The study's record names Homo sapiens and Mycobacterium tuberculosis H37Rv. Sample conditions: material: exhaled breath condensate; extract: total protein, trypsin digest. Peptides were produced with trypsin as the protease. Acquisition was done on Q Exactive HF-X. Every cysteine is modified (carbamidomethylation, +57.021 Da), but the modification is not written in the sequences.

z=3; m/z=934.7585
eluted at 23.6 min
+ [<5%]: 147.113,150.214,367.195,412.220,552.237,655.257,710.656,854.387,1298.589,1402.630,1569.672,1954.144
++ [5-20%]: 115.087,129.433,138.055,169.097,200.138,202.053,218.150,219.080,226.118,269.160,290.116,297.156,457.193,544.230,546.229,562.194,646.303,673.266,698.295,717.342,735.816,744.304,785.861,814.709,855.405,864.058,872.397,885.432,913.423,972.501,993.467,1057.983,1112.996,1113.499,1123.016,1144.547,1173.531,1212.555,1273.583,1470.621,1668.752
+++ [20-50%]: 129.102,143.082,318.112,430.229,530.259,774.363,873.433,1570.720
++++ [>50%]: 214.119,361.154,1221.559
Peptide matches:
1) AAAM[Oxidation]PTEESEAKPAEEGDVVGASEPDAK (99%)
Modified residues: oxidation on M4; Precursor error: -0.4 ppm; Protein: Large ribosomal subunit protein bL17 (rplQ, P9WHD3); Species: Mycobacterium tuberculosis; Order not fixed by the main ion series: P5-E7, S9-E10, A11-K12, P13-A14, G17-D18, S23-E24, P25-D26
Marked peaks: y(1) 147.113, y(2) 218.150, y(4) 430.229, y(6) 646.303, y(7) 717.342, y(8) 774.363, y(9) 873.433, y(10) 972.501, y(12) 1144.547, y(13) 1273.583, y(14) 1402.630, y(16) 1570.720, y(16)^2+ 785.861, y(18)^2+ 885.432, y(20)^2+ 993.467, y(21)^2+ 1057.983, y(24)^2+ 1221.559, b(2) 143.082, b(3) 214.119, b(4) 361.154, y(1)-H2O 129.102, y(2)-H2O 200.138, y(4)-H2O 412.220, y(24)-H2O^2+ 1212.555, b(4)-CH4SO 297.156, b(23)-H2O^2+ 1113.499, a(2) 115.087, precursor-CH4SO^3+ 913.423, PA internal 169.097, AM[Oxidation] internal 219.080, AAM[Oxidation] internal 290.116, PTEE internal 457.193, PTEESE internal 673.266